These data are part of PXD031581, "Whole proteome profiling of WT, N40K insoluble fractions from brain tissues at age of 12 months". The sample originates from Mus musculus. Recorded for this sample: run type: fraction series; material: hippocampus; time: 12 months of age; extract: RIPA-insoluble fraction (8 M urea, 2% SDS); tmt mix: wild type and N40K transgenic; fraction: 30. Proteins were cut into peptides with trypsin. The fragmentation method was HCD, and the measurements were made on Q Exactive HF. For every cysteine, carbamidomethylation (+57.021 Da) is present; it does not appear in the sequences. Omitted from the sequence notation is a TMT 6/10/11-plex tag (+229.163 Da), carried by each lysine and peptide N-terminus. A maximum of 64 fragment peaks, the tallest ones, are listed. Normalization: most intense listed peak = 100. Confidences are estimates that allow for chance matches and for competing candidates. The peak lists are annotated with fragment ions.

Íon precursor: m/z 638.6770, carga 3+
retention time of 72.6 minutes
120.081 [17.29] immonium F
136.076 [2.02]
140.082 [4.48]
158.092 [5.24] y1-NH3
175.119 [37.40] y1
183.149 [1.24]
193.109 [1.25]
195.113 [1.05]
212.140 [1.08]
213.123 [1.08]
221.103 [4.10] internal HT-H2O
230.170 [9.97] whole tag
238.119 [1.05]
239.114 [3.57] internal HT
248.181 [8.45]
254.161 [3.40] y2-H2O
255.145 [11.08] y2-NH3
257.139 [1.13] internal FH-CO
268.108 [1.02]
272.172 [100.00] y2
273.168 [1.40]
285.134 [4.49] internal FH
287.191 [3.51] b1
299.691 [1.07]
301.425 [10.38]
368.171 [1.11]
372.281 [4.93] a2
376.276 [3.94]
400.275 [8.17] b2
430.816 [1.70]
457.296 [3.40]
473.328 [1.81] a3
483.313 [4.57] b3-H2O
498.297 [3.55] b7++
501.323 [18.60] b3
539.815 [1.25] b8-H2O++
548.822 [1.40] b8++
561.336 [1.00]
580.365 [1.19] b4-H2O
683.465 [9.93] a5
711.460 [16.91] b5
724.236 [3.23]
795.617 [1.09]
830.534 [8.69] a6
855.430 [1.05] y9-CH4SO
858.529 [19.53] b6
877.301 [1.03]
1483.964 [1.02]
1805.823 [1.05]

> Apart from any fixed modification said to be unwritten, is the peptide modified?
Yep: oxidation on M10.

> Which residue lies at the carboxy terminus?
The residue is arginine (R).

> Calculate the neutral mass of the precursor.
A neutral mass of 1913.009 Da follows from (m/z − 1.00728) × 3.

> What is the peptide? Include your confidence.
GLTPLFHTAM[Oxidation]VGGDPR
Conf.: confident